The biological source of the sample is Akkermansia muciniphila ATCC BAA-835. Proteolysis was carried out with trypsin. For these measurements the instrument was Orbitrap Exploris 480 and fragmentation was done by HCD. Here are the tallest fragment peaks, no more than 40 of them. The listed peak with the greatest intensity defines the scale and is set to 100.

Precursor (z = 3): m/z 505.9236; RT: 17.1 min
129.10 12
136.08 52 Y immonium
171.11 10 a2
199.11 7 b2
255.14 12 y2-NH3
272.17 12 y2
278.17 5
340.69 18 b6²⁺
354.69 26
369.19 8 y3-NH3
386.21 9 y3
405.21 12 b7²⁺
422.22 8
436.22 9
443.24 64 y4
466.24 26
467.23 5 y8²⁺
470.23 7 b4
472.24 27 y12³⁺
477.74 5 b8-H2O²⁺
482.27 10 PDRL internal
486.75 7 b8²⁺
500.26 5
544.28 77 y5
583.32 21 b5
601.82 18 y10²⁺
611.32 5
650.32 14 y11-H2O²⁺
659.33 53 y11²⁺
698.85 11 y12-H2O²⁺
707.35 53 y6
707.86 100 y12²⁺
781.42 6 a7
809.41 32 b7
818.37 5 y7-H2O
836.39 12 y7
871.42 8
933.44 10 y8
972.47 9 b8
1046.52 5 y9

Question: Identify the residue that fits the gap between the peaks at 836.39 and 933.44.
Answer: Delta = 97.05; match: proline (P) (residue mass 97.05).

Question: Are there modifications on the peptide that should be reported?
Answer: Negative.

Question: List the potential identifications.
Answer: TPDRLPEYTGNPR, probability 0.99